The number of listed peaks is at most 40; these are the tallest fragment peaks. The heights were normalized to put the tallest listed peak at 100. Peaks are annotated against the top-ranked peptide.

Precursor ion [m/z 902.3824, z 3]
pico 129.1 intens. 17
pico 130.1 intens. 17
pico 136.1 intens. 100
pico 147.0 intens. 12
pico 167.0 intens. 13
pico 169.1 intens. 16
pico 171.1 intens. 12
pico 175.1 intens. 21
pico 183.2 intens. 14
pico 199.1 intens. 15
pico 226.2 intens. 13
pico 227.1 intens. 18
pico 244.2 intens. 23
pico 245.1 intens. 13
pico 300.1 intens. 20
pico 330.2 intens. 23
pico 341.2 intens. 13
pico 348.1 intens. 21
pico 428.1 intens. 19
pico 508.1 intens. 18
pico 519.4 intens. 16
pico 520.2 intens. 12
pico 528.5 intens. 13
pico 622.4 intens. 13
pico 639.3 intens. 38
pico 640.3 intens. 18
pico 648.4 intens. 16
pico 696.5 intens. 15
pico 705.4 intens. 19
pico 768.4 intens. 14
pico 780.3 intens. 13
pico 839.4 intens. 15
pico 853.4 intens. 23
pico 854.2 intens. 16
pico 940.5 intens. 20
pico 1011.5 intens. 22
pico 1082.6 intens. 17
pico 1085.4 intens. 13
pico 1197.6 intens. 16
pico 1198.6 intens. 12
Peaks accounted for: no ion series assigned
Candidate: no reliable match

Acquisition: The sample material stems from Mus musculus. MS instrument: Orbitrap Fusion Lumos. The fragment scans are low resolution (about ±0.5 m/z).